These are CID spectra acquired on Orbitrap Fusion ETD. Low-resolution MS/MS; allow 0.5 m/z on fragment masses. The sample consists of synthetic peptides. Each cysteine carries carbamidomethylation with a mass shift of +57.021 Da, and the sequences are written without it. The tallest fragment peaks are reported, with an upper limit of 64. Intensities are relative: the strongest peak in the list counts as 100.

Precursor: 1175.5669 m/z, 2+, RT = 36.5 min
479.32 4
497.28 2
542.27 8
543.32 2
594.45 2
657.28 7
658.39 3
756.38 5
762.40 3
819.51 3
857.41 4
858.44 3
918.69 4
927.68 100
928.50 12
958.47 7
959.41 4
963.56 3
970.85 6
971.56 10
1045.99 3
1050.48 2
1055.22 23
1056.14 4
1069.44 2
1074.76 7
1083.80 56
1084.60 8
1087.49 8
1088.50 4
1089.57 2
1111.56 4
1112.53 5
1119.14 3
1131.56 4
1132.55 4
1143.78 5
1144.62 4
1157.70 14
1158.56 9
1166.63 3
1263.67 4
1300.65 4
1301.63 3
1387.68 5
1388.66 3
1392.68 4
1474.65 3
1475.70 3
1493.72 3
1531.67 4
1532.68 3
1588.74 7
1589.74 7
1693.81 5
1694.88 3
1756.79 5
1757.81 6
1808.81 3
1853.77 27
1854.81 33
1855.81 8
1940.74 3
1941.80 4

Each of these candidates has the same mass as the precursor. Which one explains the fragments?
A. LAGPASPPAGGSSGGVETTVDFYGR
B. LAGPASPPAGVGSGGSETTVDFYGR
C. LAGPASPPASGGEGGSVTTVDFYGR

Answer: A
Matched b and y ions per candidate: 30 for A, 26 for B and 24 for C.

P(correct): 99%
Matched peaks: b6-18 = 479.32; b6 = 497.28; y4 = 542.27; y4 isotope = 543.32; b7 = 594.45; y5 = 657.28; y5 isotope = 658.39; y6 = 756.38; b9 = 762.40; b10 = 819.51; y7 = 857.41; y19^2+ = 927.68; y8 = 958.47; y8 isotope = 959.41; b12 = 963.56; b13 = 1050.48; y22^2+ = 1055.22; y9-18 = 1069.44; y23^2+ = 1083.80; y9 = 1087.49; y9 isotope = 1088.50; y24^2+ = 1119.14; parent-18^2+ = 1166.63; b16 = 1263.67; y12 = 1300.65; y12 isotope = 1301.63; y13 = 1387.68; y13 isotope = 1388.66; b17 = 1392.68; y14 = 1474.65; b18-18 = 1475.70; b18 = 1493.72; y15 = 1531.67; y15 isotope = 1532.68; y16 = 1588.74; y16 isotope = 1589.74; b20 = 1693.81; b20 isotope = 1694.88; y18 = 1756.79; y18 isotope = 1757.81; b21 = 1808.81; y19 = 1853.77; y19 isotope = 1854.81